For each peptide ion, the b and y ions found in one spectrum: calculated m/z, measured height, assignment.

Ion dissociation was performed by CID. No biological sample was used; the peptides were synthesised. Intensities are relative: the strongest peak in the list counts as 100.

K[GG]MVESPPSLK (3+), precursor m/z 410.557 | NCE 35
147.113	8	y1
187.596	2	b2(2+)
237.131	11	b3(2+)
260.197	3	y2
271.171	100	y5(2+)
301.652	41	b4(2+)
314.687	73	y6(2+)
345.168	70	b5(2+)
347.229	7	y3
374.186	58	b2
379.208	24	y7(2+)
393.694	28	b6(2+)
428.742	22	y8(2+)
442.221	3	b7(2+)
444.282	74	y4
473.254	40	b3
485.737	5	b8(2+)
494.263	11	y9(2+)
541.334	80	y5
542.279	29	b9(2+)
602.297	35	b4
628.366	57	y6
689.329	39	b5
757.409	21	y7
856.477	1	y8

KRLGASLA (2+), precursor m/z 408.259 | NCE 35
203.139	9	y2
228.158	2	b4(2+)
263.677	3	b5(2+)
285.203	11	b2
290.171	3	y3
307.193	3	b6(2+)
344.211	2	y7(2+)
361.208	4	y4
363.735	100	b7(2+)
398.287	7	b3
418.230	2	y5
455.309	2	b4
526.346	20	b5
531.314	9	y6
613.378	10	b6
687.415	5	y7
726.462	7	b7

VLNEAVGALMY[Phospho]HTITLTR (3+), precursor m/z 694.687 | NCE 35
213.160	3	b2
245.653	1	y4(2+)
276.167	2	y2
327.203	4	b3
389.251	3	y3
421.248	1	y7(2+)
456.245	7	b4
490.298	10	y4
527.282	15	b5
542.763	8	y8(2+)
603.382	9	y5
608.283	18	y9(2+)
626.351	15	b6
664.825	29	y10(2+)
683.372	45	b7
700.344	2	y11(2+)
704.430	3	y6
728.855	81	y12(2+)
740.339	5	b13(2+)
754.409	7	b8
778.389	58	y13(2+)
796.881	3	b14(2+)
813.907	25	y14(2+)
841.489	3	y7
847.405	5	b15(2+)
867.493	4	b9
878.429	16	y15(2+)
903.947	4	b16(2+)
935.450	100	y16(2+)
991.992	12	y17(2+)
998.534	4	b10
1084.519	2	y8
1215.559	2	y9
1241.564	3	b11

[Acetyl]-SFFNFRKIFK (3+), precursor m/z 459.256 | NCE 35
277.118	2	b2
294.181	1	y2
346.234	4	y5(2+)
407.265	2	y3
419.769	10	y6(2+)
421.203	1	b6(2+)
424.187	5	b3
476.790	26	y7(2+)
535.360	1	y4
541.793	16	b8(2+)
550.324	66	y8(2+)
615.327	14	b9(2+)
623.858	100	y9(2+)

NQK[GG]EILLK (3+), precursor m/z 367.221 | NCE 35
147.113	8	y1
187.144	10	y3(2+)
243.109	32	b2
243.686	7	y4(2+)
260.197	15	y2
308.207	16	y5(2+)
373.281	31	y3
420.732	13	b6(2+)
429.276	100	y6(2+)
477.274	3	b7(2+)
485.247	9	b3
486.365	25	y4
493.306	45	y7(2+)
614.289	4	b4
615.408	11	y5
727.373	2	b5

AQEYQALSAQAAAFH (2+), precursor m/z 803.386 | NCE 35
303.145	20	y2
329.146	12	b3
358.180	1	y7(2+)
374.182	32	y3
401.696	1	y8(2+)
445.219	28	y4
458.238	2	y9(2+)
492.209	20	b4
493.756	3	y10(2+)
516.257	43	y5
557.786	3	y11(2+)
620.267	23	b5
639.317	7	y12(2+)
644.315	38	y6
691.305	36	b6
703.839	14	y13(2+)
715.352	84	y7
767.868	10	y14(2+)
891.421	30	b8
915.468	100	y9
962.458	23	b9
986.505	100	y10
1090.516	25	b10
1114.564	53	y11
1161.553	23	b11
1232.591	37	b12
1277.627	32	y12
1303.628	15	b13
1406.670	24	y13
1450.696	13	b14

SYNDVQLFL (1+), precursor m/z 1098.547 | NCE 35
480.173	2	b4
520.313	10	y4
579.241	3	b5
707.299	10	b6
820.384	58	b7
848.451	2	y7
967.452	100	b8

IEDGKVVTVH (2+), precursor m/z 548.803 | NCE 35
156.077	15	y1
243.134	36	b2
255.145	8	y2
341.716	3	y6(2+)
356.193	20	y3
358.161	20	b3
370.227	20	y7(2+)
371.211	3	b7(2+)
415.182	5	b4
421.735	2	b8(2+)
427.740	97	y8(2+)
455.261	35	y4
471.269	36	b9(2+)
492.261	100	y9(2+)
543.277	6	b5
554.330	14	y5
642.346	20	b6
682.425	12	y6
739.446	20	y7
741.414	32	b7
842.462	17	b8
854.473	88	y8
941.530	97	b9
983.516	15	y9

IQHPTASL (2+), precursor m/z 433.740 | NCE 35
132.102	23	y1
219.134	56	y2
242.150	9	b2
290.171	9	y3
324.677	6	b6(2+)
368.193	100	b7(2+)
377.198	12	y7(2+)
379.209	67	b3
391.219	6	y4
476.262	1	b4
488.271	67	y5
577.309	17	b5
625.330	21	y6
648.346	90	b6
735.378	83	b7
753.389	16	y7

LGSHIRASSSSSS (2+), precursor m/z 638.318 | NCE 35
367.146	9	y4
395.204	18	b4
455.249	3	b9(2+)
498.765	4	b10(2+)
508.288	6	b5
509.749	91	y10(2+)
541.210	3	y6
542.281	14	b11(2+)
553.265	42	y11(2+)
581.776	24	y12(2+)
585.797	22	b12(2+)
612.247	12	y7
664.389	4	b6
735.426	5	b7
768.348	13	y8
822.458	3	b8
881.432	100	y9
909.490	4	b9
1018.491	6	y10
1083.554	3	b11
1105.523	1	y11

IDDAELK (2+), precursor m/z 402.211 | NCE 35
147.113	3	y1
229.118	37	b2
260.197	21	y2
288.155	2	y5(2+)
344.145	7	b3
389.239	3	y3
415.182	1	b4
460.277	8	y4
544.225	9	b5
575.304	100	y5
657.309	2	b6
690.330	68	y6

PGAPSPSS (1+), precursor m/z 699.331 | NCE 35
226.119	3	b3
290.135	58	y3
323.171	4	b4
377.167	6	y4
410.203	35	b5
474.219	100	y5
507.256	5	b6
545.257	36	y6
594.288	15	b7
602.278	10	y7

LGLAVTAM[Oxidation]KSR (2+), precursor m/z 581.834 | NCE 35
175.119	1	y1
262.151	10	y2
284.197	15	b3
304.663	3	y5(2+)
355.234	25	b4
390.246	9	y3
404.721	7	y7(2+)
440.239	29	y8(2+)
454.302	14	b5
496.781	33	y9(2+)
525.292	27	y10(2+)
537.281	24	y4
555.350	3	b6
608.318	28	y5
626.387	3	b7
709.366	100	y6
773.423	3	b8
808.435	43	y7
879.472	17	y8
901.518	5	b9
988.550	3	b10
992.556	1	y9

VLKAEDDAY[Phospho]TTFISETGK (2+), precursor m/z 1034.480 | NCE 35
305.182	5	y3
341.255	3	b3
412.292	9	b4
434.225	6	y4
521.257	47	y5
541.334	11	b5
543.231	4	b9(2+)
613.771	2	y10(2+)
634.341	20	y6
644.279	2	b11(2+)
649.289	1	y11(2+)
656.361	37	b6
706.803	4	y12(2+)
717.813	4	b12(2+)
764.316	2	y13(2+)
771.388	22	b7
774.355	4	b13(2+)
781.409	27	y7
817.871	10	b14(2+)
828.837	4	y14(2+)
842.425	8	b8
864.356	5	y15(2+)
882.457	18	y8
928.404	100	y16(2+)
932.916	5	b16(2+)
961.427	8	b17(2+)
983.504	35	y9
984.946	31	y17(2+)
1085.455	19	b9
1186.503	6	b10
1226.534	24	y10
1287.550	10	b11
1297.571	41	y11
1412.598	61	y12
1434.619	15	b12
1527.625	18	y13
1547.703	33	b13
1634.735	4	b14
1656.668	9	y14
1727.705	38	y15
1763.778	7	b15
1864.825	3	b16
1921.847	2	b17